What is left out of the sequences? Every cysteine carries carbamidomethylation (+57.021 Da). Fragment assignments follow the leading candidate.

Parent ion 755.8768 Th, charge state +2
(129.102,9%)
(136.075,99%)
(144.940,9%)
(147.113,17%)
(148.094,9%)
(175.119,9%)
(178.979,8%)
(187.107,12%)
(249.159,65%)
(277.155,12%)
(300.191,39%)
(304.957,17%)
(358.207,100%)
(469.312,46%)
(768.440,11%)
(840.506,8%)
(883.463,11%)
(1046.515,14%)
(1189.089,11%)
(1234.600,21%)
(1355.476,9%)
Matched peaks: 147.113 y1, 469.312 y4, 768.440 y7, 883.463 y8, 1046.515 y9, 1234.600 y11, 277.155 b2, 129.102 y1-H2O, 249.159 a2, 136.075 imm(Y)
Rank 1: YLSTYDGQNPPKK (near certain)
Molecular formula: C68H103N17O22; Calculated monoisotopic mass: 1509.7464 Da; Bond coverage: 6 of 12; Taxon: Mus musculus; Precursor neutral mass: 1509.739 Da

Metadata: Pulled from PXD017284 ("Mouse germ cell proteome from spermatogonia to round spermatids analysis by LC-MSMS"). Derived from Mus musculus. The sample: material: male germ cells; fraction: fraction 3. The digestion used trypsin. For these measurements the instrument was Q Exactive HF and fragmentation was done by HCD.